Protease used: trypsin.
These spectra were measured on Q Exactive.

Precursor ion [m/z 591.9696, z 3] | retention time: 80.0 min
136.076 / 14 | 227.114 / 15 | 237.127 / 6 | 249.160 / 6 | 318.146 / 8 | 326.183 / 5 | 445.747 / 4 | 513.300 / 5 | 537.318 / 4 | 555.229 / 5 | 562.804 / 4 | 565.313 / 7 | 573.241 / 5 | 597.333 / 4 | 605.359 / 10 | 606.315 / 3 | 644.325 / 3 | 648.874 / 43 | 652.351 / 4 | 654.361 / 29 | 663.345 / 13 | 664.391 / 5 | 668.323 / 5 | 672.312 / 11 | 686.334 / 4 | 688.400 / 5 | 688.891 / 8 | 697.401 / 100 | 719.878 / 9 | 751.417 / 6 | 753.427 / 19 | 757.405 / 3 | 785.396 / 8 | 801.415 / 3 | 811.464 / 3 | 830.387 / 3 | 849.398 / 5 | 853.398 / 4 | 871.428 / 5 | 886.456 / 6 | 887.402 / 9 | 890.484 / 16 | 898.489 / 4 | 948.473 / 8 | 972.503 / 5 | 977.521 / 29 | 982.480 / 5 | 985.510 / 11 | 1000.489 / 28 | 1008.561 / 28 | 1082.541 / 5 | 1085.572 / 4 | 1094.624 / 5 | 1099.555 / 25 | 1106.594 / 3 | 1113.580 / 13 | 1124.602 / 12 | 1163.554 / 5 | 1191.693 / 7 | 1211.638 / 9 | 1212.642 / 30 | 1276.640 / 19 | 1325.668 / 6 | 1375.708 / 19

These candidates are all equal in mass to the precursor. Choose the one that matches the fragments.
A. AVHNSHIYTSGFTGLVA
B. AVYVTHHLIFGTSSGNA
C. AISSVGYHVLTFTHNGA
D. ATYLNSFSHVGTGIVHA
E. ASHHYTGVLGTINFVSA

Select D (ATYLNSFSHVGTGIVHA).

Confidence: secure, 99%
Annotation: 227.114 = y2+; 326.183 = y3+; 597.333 = y6+; 654.361 = y7+; 753.427 = y8+; 890.484 = y9+; 445.747 = y9++; 977.521 = y10+; 1124.602 = y11+; 562.804 = y11++; 1211.638 = y12+; 606.315 = y12++; 1325.668 = y13+; 663.345 = y13++; 719.878 = y14++; 801.415 = y15++; 668.323 = b13++; 1106.594 = y11-H2O+; 318.146 = b3-H2O+; 136.076 = imm Y